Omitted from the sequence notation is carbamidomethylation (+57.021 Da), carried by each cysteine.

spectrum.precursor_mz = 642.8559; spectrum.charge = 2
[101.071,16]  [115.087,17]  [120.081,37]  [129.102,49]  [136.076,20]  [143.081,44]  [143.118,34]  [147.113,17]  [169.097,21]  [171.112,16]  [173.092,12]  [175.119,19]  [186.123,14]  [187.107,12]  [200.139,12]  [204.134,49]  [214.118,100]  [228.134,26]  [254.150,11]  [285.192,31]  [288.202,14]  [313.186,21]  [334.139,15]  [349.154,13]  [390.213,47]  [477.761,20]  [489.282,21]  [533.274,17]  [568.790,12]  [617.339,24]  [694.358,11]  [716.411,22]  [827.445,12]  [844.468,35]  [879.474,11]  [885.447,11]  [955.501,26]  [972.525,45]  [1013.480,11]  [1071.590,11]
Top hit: AAAVQQVQVWGK
Conf.: 0.99
Precursor error: -1.1 ppm
Intensity explained: 73%
Cleavages seen: 10 of 11
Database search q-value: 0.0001
Observed mass: 1283.697 Da
Order not fixed by the main ion series: none
Annotation: y1 = 147.113, y2 = 204.134, y3 = 390.213, y4 = 489.282, y5 = 617.339, y6 = 716.411, y7 = 844.468, y8 = 972.525, y9 = 1071.590, b2 = 143.081, b3 = 214.118, b4 = 313.186, y1-H2O = 129.102, y2-NH3 = 187.107, y7-NH3 = 827.445, y8-NH3 = 955.501, a2 = 115.087, a3 = 186.123, a4 = 285.192, internal AV-CO = 143.118, internal AV = 171.112, internal VQ-CO = 200.139, internal VQ = 228.134, immonium Q = 101.071

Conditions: Conditions of this sample: organism: Synechococcus; treatment: cyanophage infection. Protease: trypsin. Mass spectrometer Q Exactive, fragmentation HCD.